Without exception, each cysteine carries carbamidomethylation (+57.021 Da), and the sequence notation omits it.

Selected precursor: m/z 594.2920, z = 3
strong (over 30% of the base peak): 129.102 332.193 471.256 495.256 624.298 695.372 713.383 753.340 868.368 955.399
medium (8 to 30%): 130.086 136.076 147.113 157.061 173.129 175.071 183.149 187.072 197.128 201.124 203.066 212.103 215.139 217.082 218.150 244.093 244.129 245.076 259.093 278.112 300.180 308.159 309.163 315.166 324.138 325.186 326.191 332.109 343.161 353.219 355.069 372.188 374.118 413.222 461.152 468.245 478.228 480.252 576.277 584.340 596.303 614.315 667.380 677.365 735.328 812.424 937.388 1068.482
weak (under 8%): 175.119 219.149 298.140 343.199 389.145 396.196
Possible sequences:
- ELKDAGVLSDEEYNAK (0.99)
Intensity explained: 72%
Bonds covered: 10 of 15
From protein: Antifreeze protein (MXAN_5582, Q1D0V2)
Position in protein: 326-341
Neutral mass: 1779.854 Da
Identified fragments:
129.102 y1-H2O
130.086 y1-NH3
136.076 imm(Y)
147.113 y1
175.071 int. SD-CO
187.072 int. DA
201.124 y2-NH3
203.066 int. SD
215.139 a2
217.082 int. DE-CO
218.150 y2
244.093 int. DAG
244.129 int. KD
245.076 int. DE
259.093 int. EE
278.112 int. YN
315.166 y3-NH3
332.109 int. SDE
332.193 y3
343.161 int. DAGV
353.219 b3-H2O
372.188 int. KDAG
374.118 int. DEE
461.152 int. SDEE
468.245 b4-H2O
478.228 y4-NH3
495.256 y4
596.303 b6-H2O
614.315 b6
624.298 y5
695.372 b7-H2O
713.383 b7
735.328 y6-H2O
753.340 y6
868.368 y7
937.388 y8-H2O
955.399 y8
1068.482 y9

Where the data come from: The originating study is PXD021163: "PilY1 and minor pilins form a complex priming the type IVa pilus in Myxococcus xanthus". Sample: Myxococcus xanthus DK 1622. Cells lysed in 2% SLS at 95 °C, reduced (TCEP), alkylated (iodoacetamide), acetone precipitated, trypsin digested, C18 desalted; nanoLC C18 120 min gradient on Q Exactive Plus, data-dependent MS/MS, label-free quantification (iBAQ). Conditions of this sample: strain: DK1622 derivative. The protease here was trypsin.